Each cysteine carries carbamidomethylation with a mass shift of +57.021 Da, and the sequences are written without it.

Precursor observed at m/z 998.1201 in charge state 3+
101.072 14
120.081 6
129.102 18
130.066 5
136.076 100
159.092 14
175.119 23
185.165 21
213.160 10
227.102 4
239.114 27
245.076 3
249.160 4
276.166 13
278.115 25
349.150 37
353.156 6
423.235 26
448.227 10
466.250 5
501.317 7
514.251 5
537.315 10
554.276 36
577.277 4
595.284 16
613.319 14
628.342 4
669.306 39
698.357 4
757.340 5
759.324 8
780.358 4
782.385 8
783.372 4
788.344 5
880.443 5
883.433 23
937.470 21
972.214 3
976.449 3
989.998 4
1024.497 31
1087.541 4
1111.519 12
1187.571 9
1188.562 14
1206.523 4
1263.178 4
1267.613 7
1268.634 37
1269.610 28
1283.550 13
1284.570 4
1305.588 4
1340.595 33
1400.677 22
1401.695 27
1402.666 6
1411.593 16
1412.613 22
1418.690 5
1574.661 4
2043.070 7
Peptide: YNAVSWNAQGDVLYAGGDNNTLDMFTR
Confidence: 0.99
Also possible: none in contention
Elemental formula: C130H190N36O44S; Monoisotopic mass: 2991.3457 Da; Error: -2.4 ppm; Intensity explained: 55%; Cleavages seen: 16 of 26; Stretches of unproven order: Y1-N2, S5-D11, Y14-A15, G17-D18
Peaks accounted for: [(175.119, "y1+"), (276.166, "y2+"), (423.235, "y3+"), (554.276, "y4+"), (669.306, "y5+"), (782.385, "y6+"), (883.433, "y7+"), (1111.519, "y9+"), (1283.550, "y11+"), (1340.595, "y12+"), (1574.661, "y14+"), (278.115, "b2+"), (349.150, "b3+"), (448.227, "b4+"), (1206.523, "b11+"), (1305.588, "b12+"), (1418.690, "b13+"), (1400.677, "b13-H2O+"), (185.165, "internal VL-CO"), (213.160, "internal VL"), (101.072, "imm. Q"), (120.081, "imm. F"), (136.076, "imm. Y"), (159.092, "imm. W")]

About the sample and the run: The sample was obtained from Trypanosoma brucei. The sample: material: cells; time: bloodstream form. Protease for the digest: trypsin. The mass spectrometer was Q Exactive. Peaks come from MaxQuant's processed lists, in which most multiply charged fragments are given as 1+.